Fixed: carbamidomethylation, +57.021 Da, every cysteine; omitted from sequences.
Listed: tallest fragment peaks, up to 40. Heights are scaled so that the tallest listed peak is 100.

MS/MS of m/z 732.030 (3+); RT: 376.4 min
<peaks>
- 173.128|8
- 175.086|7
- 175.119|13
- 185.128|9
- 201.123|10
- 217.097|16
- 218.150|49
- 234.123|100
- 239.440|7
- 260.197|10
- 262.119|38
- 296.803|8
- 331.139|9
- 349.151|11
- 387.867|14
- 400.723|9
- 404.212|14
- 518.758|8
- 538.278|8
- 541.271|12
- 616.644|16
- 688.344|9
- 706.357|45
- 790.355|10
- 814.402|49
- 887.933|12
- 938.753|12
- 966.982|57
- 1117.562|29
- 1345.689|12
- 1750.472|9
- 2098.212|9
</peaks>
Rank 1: NFSATEAKDIGFVSSVHADAK
Chance of being right: 90%
Alternatives: none found
Formula: C96H148N26O33; Backbone bonds with an ion: 8 of 20
Assignments:
  201.123 y_2-NH3+
  218.150 y_2+
  234.123 a_2+
  262.119 b_2+
  331.139 b_3-H2O+
  349.151 b_3+
  404.212 y_4+
  541.271 y_5+
  814.402 y_8+
  966.982 y_19++
  1117.562 y_11+
  1345.689 y_13+

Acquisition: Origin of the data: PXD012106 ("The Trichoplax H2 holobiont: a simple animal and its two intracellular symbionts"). The biological material was derived from Trichoplax sp. H2. Sample conditions: material: whole animals. Proteins were proteolysed with trypsin. Run on Q Exactive, fragmented with HCD.